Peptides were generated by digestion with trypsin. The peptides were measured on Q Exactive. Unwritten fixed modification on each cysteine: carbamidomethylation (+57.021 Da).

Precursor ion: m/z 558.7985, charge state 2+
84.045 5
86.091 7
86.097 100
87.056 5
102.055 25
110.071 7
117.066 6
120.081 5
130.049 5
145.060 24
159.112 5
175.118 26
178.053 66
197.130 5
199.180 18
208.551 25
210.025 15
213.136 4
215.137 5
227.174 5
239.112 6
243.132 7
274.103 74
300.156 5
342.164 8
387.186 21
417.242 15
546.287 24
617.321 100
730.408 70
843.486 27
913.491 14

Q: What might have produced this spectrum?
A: SGELLAELER, 0.99

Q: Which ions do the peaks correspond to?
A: {"84.05": "imm(E-H2O)", "86.10": "imm(L/I)", "102.06": "imm(E)", "117.07": "a2", "145.06": "b2", "175.12": "y1", "199.18": "int. LL-CO", "215.14": "int. EL-CO", "227.17": "int. LL", "243.13": "int. EL", "274.10": "b3", "300.16": "y5-H2O²⁺", "387.19": "b4", "417.24": "y3", "546.29": "y4", "617.32": "y5", "730.41": "y6", "843.49": "y7"}

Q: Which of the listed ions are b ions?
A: b2, b3 and b4.

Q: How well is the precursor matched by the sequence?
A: Theoretical m/z 558.7984; mass error +0.2 ppm.

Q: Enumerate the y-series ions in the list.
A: y1, y3, y4, y5, y6 and y7.

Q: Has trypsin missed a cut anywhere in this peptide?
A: Count: 0.